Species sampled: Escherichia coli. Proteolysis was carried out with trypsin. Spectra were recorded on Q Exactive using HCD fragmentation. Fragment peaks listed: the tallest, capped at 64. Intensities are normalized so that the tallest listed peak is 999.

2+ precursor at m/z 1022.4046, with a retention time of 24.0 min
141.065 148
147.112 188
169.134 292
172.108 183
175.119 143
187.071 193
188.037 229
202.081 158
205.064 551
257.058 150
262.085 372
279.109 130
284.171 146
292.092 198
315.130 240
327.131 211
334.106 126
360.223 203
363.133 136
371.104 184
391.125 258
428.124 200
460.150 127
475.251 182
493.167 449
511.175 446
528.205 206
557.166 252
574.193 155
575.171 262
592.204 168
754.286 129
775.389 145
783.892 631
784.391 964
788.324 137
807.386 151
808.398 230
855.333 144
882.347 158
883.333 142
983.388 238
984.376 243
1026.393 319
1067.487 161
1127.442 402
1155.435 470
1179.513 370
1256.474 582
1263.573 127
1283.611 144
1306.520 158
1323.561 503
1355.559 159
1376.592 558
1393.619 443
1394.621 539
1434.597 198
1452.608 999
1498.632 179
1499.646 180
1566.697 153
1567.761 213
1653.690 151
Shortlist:
1. GM[+15.9949]GESNPVTGNTC[+305.0682]DNVK, probable, 90%
Elemental formula: C77H126N24O35S3
Calculated mass: 2042.7980 Da
Precursor mass error: -1.6 ppm
Share of listed intensity explained: 37%
Bond coverage: 12 of 16
Protein match: Outer membrane protein A (ompA, P0A911)
Protein positions: 299-315
Organism: Escherichia coli
Residues whose order the peaks leave open: G1-M2, S5-N6, G10-N11, N15-V16
Fragment matches:
141.07,b2-CH4SO
147.11,y1
205.06,b2
262.09,b3
327.13,b4-CH4SO
334.11,internal-M[+15.9949]GE
360.22,y3
363.13,a4
391.13,b4
460.15,b5-H2O
475.25,y4
528.21,b6-CH4SO
574.19,b6-H2O
575.17,b6-NH3
592.20,b6
788.32,b8
883.33,y5
984.38,y6
1155.44,y8
1256.47,y9
1355.56,y10
1434.60,y11-H2O
1452.61,y11
1653.69,y13